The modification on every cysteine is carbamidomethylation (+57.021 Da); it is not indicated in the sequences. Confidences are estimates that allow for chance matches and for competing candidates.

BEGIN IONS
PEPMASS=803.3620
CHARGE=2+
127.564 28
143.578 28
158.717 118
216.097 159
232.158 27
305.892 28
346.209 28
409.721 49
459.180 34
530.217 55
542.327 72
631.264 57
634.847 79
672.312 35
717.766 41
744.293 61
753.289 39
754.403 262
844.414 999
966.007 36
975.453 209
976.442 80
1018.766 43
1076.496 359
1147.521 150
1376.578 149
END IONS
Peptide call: NTDQATMPDNTAAQK (prob. 90%)
PTMs: none | Formula: C63H104N20O27S | Precursor error: -0.4 ppm | Matched intensity: 65% | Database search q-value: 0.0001 | Protein: Myosin-14 (MYH14, Q7Z406) | Protein positions: 385-399 | Organism: Homo sapiens | Precursor neutral mass: 1604.709 Da
Annotation: 216.097 -> b2, 346.209 -> y3, 459.180 -> b4, 530.217 -> b5, 631.264 -> b6, 744.293 -> b7-H2O, 844.414 -> y8, 975.453 -> y9, 1076.496 -> y10, 1147.521 -> y11

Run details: The sample is from Homo sapiens. DSP-crosslinked HCT116 lysates; antibody pull-down on protein G magnetic beads, on-column trypsin digestion, C18 StageTips; 50 cm PepMap column, 140 min gradient, Q Exactive Plus, data-dependent top-10 HCD; MaxQuant/Andromeda peak lists. The sample: strain: HCT116; material: cells; treatment: DSP crosslinking; extract: immunoprecipitation, on-bead tryptic digest. Cleavage enzyme: trypsin. MS instrument: Q Exactive Plus. These are deconvoluted peaks, so an ion of higher charge, the precursor included, can appear at its 1+ m/z.